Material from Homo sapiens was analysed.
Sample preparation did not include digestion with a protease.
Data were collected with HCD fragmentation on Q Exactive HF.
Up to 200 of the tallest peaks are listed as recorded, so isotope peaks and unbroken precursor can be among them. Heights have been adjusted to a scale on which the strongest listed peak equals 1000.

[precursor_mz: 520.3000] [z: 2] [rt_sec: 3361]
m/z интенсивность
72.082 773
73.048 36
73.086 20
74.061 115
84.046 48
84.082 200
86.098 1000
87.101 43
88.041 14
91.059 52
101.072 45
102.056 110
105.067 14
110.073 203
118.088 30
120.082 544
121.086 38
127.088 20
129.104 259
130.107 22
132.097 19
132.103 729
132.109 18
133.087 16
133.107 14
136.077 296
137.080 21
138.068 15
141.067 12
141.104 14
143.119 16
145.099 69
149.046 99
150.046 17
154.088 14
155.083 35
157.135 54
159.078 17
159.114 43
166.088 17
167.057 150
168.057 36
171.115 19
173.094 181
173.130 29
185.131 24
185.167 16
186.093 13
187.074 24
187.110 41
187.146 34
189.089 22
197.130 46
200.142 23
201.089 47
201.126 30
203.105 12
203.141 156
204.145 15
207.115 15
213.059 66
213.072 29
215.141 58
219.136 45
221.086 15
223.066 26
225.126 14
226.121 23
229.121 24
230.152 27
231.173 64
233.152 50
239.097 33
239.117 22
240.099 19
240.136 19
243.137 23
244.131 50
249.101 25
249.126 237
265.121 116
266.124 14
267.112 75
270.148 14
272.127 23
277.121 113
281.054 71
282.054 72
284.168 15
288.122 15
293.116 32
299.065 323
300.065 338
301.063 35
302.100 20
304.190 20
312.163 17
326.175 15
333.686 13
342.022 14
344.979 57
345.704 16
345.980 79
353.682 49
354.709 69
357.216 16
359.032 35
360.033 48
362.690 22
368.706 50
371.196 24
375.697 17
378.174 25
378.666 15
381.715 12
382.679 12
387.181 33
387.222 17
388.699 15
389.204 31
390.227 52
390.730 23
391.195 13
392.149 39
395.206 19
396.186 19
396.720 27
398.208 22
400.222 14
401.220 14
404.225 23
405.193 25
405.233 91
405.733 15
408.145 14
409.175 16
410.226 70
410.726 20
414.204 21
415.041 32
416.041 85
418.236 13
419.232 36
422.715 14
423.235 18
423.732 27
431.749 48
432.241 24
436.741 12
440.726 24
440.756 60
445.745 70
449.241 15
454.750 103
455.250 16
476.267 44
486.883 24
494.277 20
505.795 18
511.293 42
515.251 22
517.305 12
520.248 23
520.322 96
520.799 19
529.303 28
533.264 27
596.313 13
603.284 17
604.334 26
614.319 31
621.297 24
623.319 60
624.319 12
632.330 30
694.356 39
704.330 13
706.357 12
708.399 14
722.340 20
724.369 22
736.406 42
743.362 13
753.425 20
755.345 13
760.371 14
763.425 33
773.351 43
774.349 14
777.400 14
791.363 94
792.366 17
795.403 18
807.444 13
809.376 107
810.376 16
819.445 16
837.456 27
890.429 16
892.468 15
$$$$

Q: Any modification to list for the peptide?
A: The answer is no.

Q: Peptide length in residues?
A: It has 9 residues.

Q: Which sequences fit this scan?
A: HEKVELTAL
Reliability: firm, 99%

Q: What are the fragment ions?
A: 72.082 is Imm-V; 73.086 is Imm-V isotope; 74.061 is Imm-T; 84.046 is Imm-E-H2O; 84.082 is Imm-K-NH3; 86.098 is Imm-L/I; 87.101 is Imm-L/I isotope; 102.056 is Imm-E; 110.073 is Imm-H; 132.103 is y1; 133.107 is y1 isotope; 185.131 is y2-H2O; 203.141 is y2; 204.145 is y2 isotope; 239.117 is a2; 249.101 is b2-H2O; 267.112 is b2; 304.190 is y3; 312.163 is b5++; 357.216 is internal EKV; 368.706 is b6++; 395.206 is b3; 410.226 is b7-H2O++; 410.726 is b7-H2O++ isotope; 419.232 is b7++; 445.745 is b8-H2O++; 454.750 is b8++; 455.250 is b8++ isotope; 476.267 is b4-H2O; 494.277 is b4; 511.293 is p-H2O++; 623.319 is b5; 624.319 is b5 isotope; 736.406 is b6; 819.445 is b7-H2O; 837.456 is b7

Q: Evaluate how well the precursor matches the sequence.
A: That is an error of +13.9 ppm, since the calculated m/z is 520.2928.

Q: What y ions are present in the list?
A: y1, y2 and y3.